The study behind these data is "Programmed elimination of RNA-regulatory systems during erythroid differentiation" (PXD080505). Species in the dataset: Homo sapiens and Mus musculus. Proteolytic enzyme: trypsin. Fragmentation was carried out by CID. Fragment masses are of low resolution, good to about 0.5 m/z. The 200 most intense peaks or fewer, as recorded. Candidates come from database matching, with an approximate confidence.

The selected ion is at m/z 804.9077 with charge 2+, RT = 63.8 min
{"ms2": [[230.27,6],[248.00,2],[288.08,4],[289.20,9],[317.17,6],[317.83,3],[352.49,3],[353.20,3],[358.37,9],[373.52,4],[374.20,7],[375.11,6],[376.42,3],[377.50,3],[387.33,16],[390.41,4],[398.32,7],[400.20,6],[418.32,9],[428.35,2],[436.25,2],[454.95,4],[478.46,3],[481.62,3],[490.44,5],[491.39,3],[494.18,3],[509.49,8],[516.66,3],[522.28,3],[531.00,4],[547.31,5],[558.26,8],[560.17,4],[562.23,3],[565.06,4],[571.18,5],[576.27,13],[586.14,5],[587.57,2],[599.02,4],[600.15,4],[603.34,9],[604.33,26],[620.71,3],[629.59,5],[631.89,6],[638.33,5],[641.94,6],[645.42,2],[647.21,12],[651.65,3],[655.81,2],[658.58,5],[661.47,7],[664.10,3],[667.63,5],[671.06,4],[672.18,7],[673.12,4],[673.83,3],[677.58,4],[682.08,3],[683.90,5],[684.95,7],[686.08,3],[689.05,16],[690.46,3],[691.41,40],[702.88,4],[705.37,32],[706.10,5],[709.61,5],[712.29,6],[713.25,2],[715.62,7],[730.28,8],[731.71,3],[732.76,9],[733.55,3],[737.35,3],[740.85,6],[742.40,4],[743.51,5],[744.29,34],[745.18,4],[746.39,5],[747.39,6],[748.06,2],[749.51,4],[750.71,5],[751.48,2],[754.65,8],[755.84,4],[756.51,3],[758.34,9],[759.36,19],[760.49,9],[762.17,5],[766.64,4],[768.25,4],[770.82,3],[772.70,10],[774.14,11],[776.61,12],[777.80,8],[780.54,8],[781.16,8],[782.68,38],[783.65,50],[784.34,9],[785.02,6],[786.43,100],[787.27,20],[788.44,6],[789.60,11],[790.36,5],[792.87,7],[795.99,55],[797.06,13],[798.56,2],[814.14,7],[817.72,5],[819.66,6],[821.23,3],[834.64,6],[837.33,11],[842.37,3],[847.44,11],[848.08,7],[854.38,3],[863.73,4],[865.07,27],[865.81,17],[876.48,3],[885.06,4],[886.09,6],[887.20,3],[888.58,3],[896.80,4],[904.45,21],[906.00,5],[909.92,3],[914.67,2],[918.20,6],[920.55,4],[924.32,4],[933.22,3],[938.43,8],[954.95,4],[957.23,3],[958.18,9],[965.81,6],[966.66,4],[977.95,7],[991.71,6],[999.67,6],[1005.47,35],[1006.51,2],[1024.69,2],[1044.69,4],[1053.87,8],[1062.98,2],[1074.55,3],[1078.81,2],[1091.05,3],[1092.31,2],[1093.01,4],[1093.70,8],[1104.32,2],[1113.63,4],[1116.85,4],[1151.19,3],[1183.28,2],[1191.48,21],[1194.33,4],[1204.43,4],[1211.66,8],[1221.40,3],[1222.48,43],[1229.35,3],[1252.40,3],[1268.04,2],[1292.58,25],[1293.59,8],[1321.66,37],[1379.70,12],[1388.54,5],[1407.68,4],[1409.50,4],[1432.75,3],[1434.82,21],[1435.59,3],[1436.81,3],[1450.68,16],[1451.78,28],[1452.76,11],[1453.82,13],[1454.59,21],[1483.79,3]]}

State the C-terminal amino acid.
Arginine (R).

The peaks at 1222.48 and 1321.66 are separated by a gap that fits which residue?
Subtraction gives 99.18, which matches the residue mass of valine (V) (99.07).

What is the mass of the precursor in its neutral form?
1607.801 Da, calculated as (m/z − 1.00728) × 2.

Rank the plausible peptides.
[+229.1629]-STWTC[+57.0215]PMEVLR
Conf.: very strong, 99%

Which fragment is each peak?
y3 (387.33); y5 (647.21); y6 (744.29); y7 (904.45); y8 (1005.47); y9 (1191.48); y10 (1292.58); b1 (317.17); b2 (418.32); b3 (604.33); b4 (705.37); b8 (1222.48); b9 (1321.66); b10 (1434.82); b2-H2O (400.20); b5-H2O (847.44); a1 (289.20); a3 (576.27); precursor-H2O++ (795.99); y6 isotope (745.18); y8 isotope (1006.51); y10 isotope (1293.59)

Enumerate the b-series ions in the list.
b1, b2, b3, b4, b8, b9 and b10.

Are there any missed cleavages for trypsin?
Missed cleavages: none.

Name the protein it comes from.
Guanine deaminase (GDA, Q9Y2T3, Homo sapiens), residues 20 to 30; it is shared, with other genes numbering 2.

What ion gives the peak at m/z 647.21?
m/z 647.21 is assigned as y5, that is, the last 5 residues (MEVLR), charge 1+.